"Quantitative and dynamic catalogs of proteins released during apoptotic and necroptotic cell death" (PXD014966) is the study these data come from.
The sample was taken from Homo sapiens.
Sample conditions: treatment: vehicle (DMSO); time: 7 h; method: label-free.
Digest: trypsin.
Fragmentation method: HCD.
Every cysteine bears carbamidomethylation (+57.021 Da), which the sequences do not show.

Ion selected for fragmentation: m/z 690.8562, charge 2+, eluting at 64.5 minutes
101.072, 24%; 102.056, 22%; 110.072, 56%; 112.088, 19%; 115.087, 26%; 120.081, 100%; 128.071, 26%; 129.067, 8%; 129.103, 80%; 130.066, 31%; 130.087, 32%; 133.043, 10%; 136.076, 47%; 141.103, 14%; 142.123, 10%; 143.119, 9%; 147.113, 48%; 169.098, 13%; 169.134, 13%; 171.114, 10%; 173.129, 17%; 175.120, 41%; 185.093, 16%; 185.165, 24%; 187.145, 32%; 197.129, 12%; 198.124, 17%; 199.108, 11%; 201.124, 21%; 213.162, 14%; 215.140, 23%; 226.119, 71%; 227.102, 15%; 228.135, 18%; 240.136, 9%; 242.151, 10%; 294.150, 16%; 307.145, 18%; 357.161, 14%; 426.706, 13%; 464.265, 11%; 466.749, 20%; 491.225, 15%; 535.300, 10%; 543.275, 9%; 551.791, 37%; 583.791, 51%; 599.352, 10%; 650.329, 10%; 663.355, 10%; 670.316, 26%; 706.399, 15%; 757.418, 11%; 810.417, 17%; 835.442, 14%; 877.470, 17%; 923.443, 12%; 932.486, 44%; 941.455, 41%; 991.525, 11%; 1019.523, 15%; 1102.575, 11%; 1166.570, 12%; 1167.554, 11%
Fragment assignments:
m/z 147.113: y(1) +K
m/z 294.150: y(2) +M[+15.9949]
m/z 535.300: y(4) +QL
m/z 663.355: y(5) +Q
m/z 810.417: y(6) +F
m/z 941.455: y(7) +M
m/z 1166.570: y(9) +PQ
m/z 583.791: y(9) 2+
m/z 215.140: b(2) +LT
m/z 129.103: y(1)-H2O
m/z 130.087: y(1)-NH3
m/z 599.352: y(5)-CH4SO
m/z 1102.575: y(9)-CH4SO
m/z 551.791: y(9)-CH4SO 2+
m/z 197.129: b(2)-H2O
m/z 187.145: a(2)
m/z 357.161: internal-PQM
m/z 101.072: Q immonium
m/z 120.081: F immonium
Peptide: LTPQMFQQLM[+15.9949]K
Posterior probability: 99%
Monoisotopic mass: 1379.6941 Da | Error: +2.7 ppm | Intensity explained: 40% | Bond coverage: 7 of 10 | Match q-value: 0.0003 | From protein: Eukaryotic translation initiation factor 4 gamma 1 (EIF4G1, Q04637) | Position in protein: 771-781 | Protein's organism: Homo sapiens